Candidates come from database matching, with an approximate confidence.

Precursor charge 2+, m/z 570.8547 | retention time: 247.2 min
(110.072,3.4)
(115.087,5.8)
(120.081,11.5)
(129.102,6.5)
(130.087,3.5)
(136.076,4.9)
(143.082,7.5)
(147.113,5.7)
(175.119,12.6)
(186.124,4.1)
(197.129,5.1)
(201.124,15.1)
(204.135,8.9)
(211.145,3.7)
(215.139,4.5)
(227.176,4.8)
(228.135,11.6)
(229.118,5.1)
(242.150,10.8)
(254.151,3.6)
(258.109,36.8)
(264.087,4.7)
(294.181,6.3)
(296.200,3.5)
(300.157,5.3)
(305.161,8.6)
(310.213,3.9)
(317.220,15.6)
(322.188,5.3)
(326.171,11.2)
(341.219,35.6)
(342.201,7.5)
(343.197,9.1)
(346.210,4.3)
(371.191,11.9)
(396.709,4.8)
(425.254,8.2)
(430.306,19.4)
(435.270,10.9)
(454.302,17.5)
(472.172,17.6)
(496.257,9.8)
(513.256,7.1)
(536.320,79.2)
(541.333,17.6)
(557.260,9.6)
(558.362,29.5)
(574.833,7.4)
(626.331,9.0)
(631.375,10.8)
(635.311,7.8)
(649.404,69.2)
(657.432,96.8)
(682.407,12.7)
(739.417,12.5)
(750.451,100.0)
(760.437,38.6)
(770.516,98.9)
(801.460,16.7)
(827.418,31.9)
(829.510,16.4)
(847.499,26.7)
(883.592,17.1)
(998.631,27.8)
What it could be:
  AADLLVQLLGK (almost certain, 99%)
PTMs: none; Share of listed intensity explained: 43%; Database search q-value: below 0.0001; Measured neutral mass: 1139.695 Da
Identified fragments: 770.516 y7, 657.432 y6, 258.109 b3, 341.219 internal-LVQ, 558.362 y5, 998.631 y9, 430.306 y4, 541.333 y5-NH3, 454.302 internal-LLVQ, 883.592 y8, 317.220 y3, 371.191 b4, 343.197 a4, 204.135 y2, 143.082 b2, 342.201 internal-DLL, 129.102 y1-H2O, 115.087 a2, 147.113 y1, 300.157 internal-ADL, 186.124 y2-H2O, 130.087 y1-NH3

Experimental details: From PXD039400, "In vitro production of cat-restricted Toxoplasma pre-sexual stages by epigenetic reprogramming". Species in the dataset: Homo sapiens and Toxoplasma gondii RH. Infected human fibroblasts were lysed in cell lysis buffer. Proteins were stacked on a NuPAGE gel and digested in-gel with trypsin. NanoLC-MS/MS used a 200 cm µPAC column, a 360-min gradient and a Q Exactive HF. Sample details: strain: RH AP2XII-1 mAID / AP2XI-2 mAID; material: infected human foreskin fibroblast cells; genotype: AP2XII-1 and AP2XI-2 conditional double knockdown (auxin-inducible degron); treatment: indole-3-acetic acid (AP2 depletion); time: 48 h; medium: DMEM with 10% fetal bovine serum. Protease used: trypsin. Acquisition instrument: Q Exactive HF.